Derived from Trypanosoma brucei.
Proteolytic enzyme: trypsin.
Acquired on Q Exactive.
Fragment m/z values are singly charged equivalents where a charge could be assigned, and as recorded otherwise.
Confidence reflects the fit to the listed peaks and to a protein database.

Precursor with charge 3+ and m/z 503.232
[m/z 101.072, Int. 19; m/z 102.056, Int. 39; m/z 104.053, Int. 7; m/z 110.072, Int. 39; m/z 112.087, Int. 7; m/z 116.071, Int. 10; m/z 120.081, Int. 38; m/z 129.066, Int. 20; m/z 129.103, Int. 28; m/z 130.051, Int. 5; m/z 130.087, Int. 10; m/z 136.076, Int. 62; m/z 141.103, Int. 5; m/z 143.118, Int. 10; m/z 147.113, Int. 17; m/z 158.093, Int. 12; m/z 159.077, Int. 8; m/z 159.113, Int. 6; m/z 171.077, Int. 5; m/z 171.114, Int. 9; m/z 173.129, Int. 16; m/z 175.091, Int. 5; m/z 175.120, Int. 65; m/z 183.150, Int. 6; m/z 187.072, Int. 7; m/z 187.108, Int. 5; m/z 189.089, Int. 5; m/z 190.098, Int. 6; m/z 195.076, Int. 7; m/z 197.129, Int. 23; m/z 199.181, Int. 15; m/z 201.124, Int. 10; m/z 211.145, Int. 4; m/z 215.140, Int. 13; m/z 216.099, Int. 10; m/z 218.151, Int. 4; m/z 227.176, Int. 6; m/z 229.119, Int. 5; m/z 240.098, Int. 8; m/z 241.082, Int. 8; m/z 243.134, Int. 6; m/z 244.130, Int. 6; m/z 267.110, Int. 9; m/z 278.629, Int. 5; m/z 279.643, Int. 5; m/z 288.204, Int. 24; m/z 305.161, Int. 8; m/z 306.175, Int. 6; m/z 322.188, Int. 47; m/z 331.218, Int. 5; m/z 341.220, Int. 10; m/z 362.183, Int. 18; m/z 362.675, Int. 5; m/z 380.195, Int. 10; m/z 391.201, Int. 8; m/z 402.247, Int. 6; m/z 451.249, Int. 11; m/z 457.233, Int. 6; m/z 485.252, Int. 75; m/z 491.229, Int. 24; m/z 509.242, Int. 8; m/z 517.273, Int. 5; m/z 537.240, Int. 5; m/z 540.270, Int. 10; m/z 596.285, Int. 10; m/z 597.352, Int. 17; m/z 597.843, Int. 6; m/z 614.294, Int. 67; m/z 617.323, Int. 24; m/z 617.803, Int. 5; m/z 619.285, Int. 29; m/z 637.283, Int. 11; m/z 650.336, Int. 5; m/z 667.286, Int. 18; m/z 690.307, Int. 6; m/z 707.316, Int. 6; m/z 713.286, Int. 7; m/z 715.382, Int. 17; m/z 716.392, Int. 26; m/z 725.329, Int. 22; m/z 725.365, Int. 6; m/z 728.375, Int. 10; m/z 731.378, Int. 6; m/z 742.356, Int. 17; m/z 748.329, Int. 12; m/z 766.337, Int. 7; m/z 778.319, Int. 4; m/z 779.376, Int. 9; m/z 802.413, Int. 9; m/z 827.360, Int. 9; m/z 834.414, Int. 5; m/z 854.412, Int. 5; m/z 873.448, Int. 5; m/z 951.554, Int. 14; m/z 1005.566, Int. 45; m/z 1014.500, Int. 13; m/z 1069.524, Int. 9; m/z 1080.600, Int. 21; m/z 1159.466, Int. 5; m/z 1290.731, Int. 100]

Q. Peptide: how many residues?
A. 11 residues.

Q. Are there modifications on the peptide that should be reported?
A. No, none.

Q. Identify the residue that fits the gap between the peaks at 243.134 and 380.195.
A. The interval measures 137.061 and matches histidine (H), residue mass 137.059.

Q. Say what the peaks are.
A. 101.072 -> immonium Q; 102.056 -> a1; 110.072 -> immonium H; 112.087 -> immonium R-NH3; 120.081 -> immonium F; 136.076 -> immonium Y; 158.093 -> y1-NH3; 175.120 -> y1; 215.140 -> a2; 243.134 -> b2; 267.110 -> int(HE); 305.161 -> y2-NH3; 322.188 -> y2; 362.183 -> b3-H2O; 362.675 -> y5-H2O^2+; 380.195 -> b3; 485.252 -> y3; 491.229 -> b4-H2O; 509.242 -> b4; 596.285 -> y4-H2O; 614.294 -> y4; 619.285 -> b5-H2O; 667.286 -> b10^2+; 725.329 -> y5-NH3; 742.356 -> y5; 748.329 -> b6-H2O; 766.337 -> b6

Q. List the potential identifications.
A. EIHEQEQEYFR
P(correct): 0.99